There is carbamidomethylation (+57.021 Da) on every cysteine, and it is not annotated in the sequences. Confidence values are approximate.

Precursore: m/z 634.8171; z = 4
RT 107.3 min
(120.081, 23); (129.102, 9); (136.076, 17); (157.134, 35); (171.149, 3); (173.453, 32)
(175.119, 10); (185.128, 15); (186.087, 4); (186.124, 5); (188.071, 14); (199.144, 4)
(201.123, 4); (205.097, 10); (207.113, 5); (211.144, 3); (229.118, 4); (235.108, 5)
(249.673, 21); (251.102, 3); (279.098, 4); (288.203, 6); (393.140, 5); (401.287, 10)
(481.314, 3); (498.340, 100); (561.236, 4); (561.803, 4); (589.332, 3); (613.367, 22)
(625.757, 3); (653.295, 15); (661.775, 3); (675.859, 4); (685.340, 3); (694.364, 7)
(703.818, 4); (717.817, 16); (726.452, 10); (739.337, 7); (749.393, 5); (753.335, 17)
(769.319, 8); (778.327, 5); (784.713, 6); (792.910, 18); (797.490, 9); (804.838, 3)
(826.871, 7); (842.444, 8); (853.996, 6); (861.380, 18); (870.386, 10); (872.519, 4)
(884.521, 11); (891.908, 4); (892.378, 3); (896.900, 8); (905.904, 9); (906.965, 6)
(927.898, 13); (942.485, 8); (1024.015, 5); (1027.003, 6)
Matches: {"ALANNPDVLLMDEAFSALDPLIR and a calcium ion in place of two protons (+37.947 Da), position not fixed by the fragments": "low, 40%"}
Observed mass: 2535.239 Da
Fragment ions:
- y4, 498.340
- a2, 157.134
- F immonium, 120.081
- y5, 613.367
- y4^2, 249.673
- b2, 185.128
- y8, 884.521
- y6, 726.452
- y1, 175.119
- y3, 401.287
- y7, 797.490
- y18^2, 1027.003
- y2, 288.203
- internal FS-28, 207.113
- internal FS, 235.108
- internal AN, 186.087
- internal LD, 229.118
- internal LD-28, 201.123
- y4-17, 481.314
- internal PL, 211.144

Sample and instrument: The study's record names Sulfurospirillum multivorans and Sulfurospirillum cavolei NBRC 109482. Sample details: material: cells; extract: crude extract, short SDS gel cleanup. Protein digestion was performed with trypsin. Instrument and fragmentation method: Orbitrap Fusion, HCD.